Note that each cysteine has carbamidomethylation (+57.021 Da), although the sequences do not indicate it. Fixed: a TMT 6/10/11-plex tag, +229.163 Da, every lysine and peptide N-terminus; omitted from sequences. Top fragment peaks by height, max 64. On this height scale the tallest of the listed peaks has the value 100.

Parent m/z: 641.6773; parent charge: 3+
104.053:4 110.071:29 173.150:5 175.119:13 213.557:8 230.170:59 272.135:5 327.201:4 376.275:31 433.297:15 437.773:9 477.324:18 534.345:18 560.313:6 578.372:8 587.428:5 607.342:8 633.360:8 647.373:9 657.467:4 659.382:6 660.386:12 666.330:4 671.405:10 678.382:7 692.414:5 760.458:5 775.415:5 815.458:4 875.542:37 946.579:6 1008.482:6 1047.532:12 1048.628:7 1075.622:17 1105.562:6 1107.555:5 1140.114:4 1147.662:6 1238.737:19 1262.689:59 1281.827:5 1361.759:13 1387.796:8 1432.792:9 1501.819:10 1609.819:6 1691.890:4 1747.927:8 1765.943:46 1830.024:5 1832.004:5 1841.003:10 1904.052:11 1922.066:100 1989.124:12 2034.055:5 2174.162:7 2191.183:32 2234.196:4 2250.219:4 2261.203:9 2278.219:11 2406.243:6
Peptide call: VFNGLSNM[Oxidation]GSHTGK
Confidence: confident, 99%
Other possibilities: nothing close
Elemental formula: C77[13C]8H137N21[15N]2O25S | Calculated mass: 1922.0086 Da | Precursor error: +0.8 ppm | Share of listed intensity explained: 23% | Bonds covered: 7 of 13 | Neutral mass: 1922.010 Da | Order not fixed by the main ion series: V1-G4, S6-M8, G9-S10
Fragment annotation:
104.053 4 imm. M
110.071 29 imm. H
173.150 5 none
175.119 13 none
213.557 8 none
230.170 59 intact tag
272.135 5 none
327.201 4 y4-H2O(2+)
376.275 31 y1
433.297 15 y2
437.773 9 none
477.324 18 none
534.345 18 y3
560.313 6 none
578.372 8 none
587.428 5 none
607.342 8 none
633.360 8 none
647.373 9 b4
657.467 4 none
659.382 6 none
660.386 12 none
666.330 4 none
671.405 10 y4
678.382 7 none
692.414 5 none
760.458 5 b5
775.415 5 none
815.458 4 y6
875.542 37 none
946.579 6 none
1008.482 6 none
1047.532 12 none
1048.628 7 none
1075.622 17 none
1105.562 6 none
1107.555 5 none
1140.114 4 none
1147.662 6 none
1238.737 19 none
1262.689 59 none
1281.827 5 none
1361.759 13 none
1387.796 8 none
1432.792 9 none
1501.819 10 none
1609.819 6 none
1691.890 4 none
1747.927 8 none
1765.943 46 none
1830.024 5 none
1832.004 5 none
1841.003 10 none
1904.052 11 none
1922.066 100 none
1989.124 12 none
2034.055 5 none
2174.162 7 none
2191.183 32 none
2234.196 4 none
2250.219 4 none
2261.203 9 none
2278.219 11 none
2406.243 6 none

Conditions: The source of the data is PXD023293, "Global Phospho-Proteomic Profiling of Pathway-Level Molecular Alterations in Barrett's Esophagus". The biological material was derived from Homo sapiens. Recorded for this sample: material: esophageal biopsy; multiplexed: Barrett's esophagus, paired adjacent normal and non-Barrett's control biopsies. The peptides come from proteins digested with trypsin. The experiment used Q Exactive HF-X as its mass spectrometer. Charge deconvolution was applied to those fragments whose charge was readable.